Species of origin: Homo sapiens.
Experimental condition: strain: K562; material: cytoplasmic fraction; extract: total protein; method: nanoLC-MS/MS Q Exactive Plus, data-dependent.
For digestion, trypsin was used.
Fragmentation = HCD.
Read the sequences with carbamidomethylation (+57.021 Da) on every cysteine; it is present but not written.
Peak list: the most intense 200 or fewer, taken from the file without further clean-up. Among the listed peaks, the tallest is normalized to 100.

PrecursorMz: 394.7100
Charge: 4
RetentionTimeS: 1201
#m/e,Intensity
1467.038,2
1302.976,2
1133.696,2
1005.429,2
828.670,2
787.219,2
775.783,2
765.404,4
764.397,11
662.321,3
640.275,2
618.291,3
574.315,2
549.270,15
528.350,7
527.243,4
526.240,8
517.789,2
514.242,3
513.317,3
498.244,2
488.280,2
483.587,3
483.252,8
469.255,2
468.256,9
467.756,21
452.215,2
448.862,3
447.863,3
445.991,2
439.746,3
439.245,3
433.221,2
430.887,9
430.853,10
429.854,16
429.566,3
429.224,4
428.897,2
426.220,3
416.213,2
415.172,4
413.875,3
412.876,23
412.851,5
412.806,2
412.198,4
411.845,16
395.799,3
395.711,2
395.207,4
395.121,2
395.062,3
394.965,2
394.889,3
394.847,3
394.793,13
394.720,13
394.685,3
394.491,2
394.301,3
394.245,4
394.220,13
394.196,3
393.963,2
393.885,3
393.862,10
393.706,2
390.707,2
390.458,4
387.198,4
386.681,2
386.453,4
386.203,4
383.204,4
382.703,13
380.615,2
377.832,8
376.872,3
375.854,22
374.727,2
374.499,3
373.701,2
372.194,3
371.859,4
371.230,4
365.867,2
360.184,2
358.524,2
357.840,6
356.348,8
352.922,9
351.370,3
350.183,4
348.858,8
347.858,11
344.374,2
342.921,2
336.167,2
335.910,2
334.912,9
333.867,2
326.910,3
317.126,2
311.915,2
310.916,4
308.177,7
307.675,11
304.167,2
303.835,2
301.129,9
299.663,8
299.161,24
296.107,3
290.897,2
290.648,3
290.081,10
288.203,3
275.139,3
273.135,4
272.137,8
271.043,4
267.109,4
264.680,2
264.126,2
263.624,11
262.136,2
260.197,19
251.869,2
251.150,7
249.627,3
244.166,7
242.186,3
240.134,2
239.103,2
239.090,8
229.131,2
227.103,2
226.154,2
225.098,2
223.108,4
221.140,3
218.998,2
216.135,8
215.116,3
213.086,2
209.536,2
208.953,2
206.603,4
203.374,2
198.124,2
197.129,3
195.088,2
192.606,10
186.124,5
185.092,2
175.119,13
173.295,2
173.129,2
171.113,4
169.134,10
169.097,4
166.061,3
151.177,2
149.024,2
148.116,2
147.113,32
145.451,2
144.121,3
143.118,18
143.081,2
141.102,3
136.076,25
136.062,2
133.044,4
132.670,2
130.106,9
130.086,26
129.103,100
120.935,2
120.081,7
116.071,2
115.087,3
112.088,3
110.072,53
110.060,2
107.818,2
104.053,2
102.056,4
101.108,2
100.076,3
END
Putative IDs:
  KYHNVGLSKCEIK | strong
Modified residues: only the fixed ones
Elemental formula: C69H114N20O20S
Calculated mass: 1574.8239 Da
Error: -8.2 ppm
Intensity explained: 40%
Source protein: Heterogeneous nuclear ribonucleoprotein D0 (HNRNPD, Q14103)
Neutral mass: 1574.811 Da
Identified fragments:
| m/z | ion |
|---|---|
| 129.103 | y1-H2O |
| 110.072 | imm H |
| 147.113 | y1 |
| 130.086 | y1-NH3 |
| 136.076 | imm Y |
| 467.756 | y8^2 |
| 260.197 | y2 |
| 549.270 | y4 |
| 382.703 | y6^2 |
| 263.624 | b4-NH3^2 |
| 764.397 | y6 |
| 130.106 | y1-H2O isotope |
| 468.256 | y8^2 isotope |
| 272.137 | b4^2 |
| 483.252 | y12^3 |
| 526.240 | b4-NH3 |
| 102.056 | imm E |
| 133.044 | imm C(cam) |
| 350.183 | b6^2 |
| 429.224 | b3 |
| 383.204 | y6^2 isotope |
| 206.603 | b3-NH3^2 |
| 415.172 | internal YHN |
| 371.230 | y3-H2O |
| 412.198 | b3-NH3 |
| 390.458 | p-NH3^4 |
| 765.404 | y6 isotope |
| 527.243 | b4-NH3 isotope |
| 483.587 | y12^3 isotope |
| 439.746 | y7^2 isotope |
| 439.245 | y7^2 |
| 514.242 | internal YHNV |
| 275.139 | y4^2 |
| 215.116 | b3^2 |
| 242.186 | y2-H2O |
| 373.701 | y6-H2O^2 |
| 428.897 | y11^3 |
| 148.116 | y1 isotope |
| 574.315 | y10^2 |
| 101.108 | a1 |
| 264.126 | b4-NH3^2 isotope |
| 390.707 | p-NH3^4 isotope |